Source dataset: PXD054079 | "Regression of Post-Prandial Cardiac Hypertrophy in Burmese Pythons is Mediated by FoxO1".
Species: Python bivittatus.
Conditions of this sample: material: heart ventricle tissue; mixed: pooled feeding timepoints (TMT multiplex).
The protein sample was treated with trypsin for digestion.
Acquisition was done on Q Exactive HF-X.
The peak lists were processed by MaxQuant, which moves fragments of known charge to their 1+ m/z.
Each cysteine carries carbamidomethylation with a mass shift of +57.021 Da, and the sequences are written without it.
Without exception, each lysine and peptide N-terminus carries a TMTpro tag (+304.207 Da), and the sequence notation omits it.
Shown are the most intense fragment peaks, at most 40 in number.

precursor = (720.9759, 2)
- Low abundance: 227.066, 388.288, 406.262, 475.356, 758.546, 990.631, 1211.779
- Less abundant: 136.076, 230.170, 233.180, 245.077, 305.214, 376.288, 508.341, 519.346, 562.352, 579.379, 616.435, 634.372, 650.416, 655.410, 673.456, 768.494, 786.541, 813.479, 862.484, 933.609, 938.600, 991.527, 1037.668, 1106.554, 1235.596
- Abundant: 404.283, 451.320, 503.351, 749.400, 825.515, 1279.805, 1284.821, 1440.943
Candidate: VVIGLFGK, almost certain
Modified residues: only the fixed ones; Chemical formula: C57[13C]14H119N11[15N]4O15; Monoisotopic mass: 1439.9361 Da; Source protein: Peptidyl-prolyl cis-trans isomerase (PPIB, A0A9F2MZE3); Location: 39-46; Neutral mass: 1439.937 Da; Residues whose order the peaks leave open: none
Fragment annotation: 305.214 [whole tag], 376.288 [a(1)], 404.283 [b(1)], 451.320 [y(1)], 475.356 [a(2)], 503.351 [b(2)], 508.341 [y(2)], 616.435 [b(3)], 655.410 [y(3)], 673.456 [b(4)], 758.546 [a(5)], 768.494 [y(4)], 786.541 [b(5)], 825.515 [y(5)], 933.609 [b(6)], 938.600 [y(6)], 990.631 [b(7)], 1037.668 [y(7)], 1440.943 [precursor]